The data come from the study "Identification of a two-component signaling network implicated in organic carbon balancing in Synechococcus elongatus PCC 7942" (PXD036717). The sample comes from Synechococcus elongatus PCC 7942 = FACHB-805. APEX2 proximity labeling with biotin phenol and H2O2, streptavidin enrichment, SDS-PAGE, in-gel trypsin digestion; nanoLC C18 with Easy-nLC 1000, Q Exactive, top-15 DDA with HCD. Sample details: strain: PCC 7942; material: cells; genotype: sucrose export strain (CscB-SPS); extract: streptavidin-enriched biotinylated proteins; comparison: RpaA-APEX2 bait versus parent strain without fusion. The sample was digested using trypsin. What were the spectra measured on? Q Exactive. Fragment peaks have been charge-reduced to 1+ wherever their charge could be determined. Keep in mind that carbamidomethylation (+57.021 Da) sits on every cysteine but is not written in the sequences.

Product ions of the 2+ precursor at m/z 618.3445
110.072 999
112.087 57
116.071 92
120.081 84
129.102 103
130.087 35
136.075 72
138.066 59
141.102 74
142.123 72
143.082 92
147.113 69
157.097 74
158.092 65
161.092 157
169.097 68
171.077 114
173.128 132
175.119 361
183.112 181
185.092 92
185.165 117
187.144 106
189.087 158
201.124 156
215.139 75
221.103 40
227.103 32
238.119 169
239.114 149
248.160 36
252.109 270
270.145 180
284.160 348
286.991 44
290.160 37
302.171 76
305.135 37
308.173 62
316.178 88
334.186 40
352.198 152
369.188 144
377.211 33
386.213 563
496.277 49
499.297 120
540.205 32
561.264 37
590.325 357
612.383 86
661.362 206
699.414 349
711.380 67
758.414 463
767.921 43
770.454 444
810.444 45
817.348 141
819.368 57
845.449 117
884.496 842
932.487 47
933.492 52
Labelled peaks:
m/z 175.119: y1 +R
m/z 386.213: y3 +PN
m/z 499.297: y4 +I
m/z 612.383: y5 +L
m/z 699.414: y6 +S
m/z 770.454: y7 +A
m/z 884.496: y8 +N
m/z 215.139: b2 +LT
m/z 352.198: b3 +H
m/z 158.092: y1-NH3
m/z 369.188: y3-NH3
m/z 334.186: b3-H2O
m/z 187.144: a2
m/z 173.128: internal SL-CO
m/z 183.112: internal SL-H2O
m/z 201.124: internal SL
m/z 221.103: internal TH-H2O
m/z 239.114: internal TH
m/z 252.109: internal HN
m/z 110.072: imm. H
m/z 112.087: imm. R-NH3
Call: LTHNASLIPNR
Match probability: 99%
Modified residues: none; Formula: C53H90N18O16; Calculated mass: 1234.6782 Da; Backbone bonds with an ion: 8 of 10; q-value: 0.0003; Order not shown by the fragments: L1-T2, P9-N10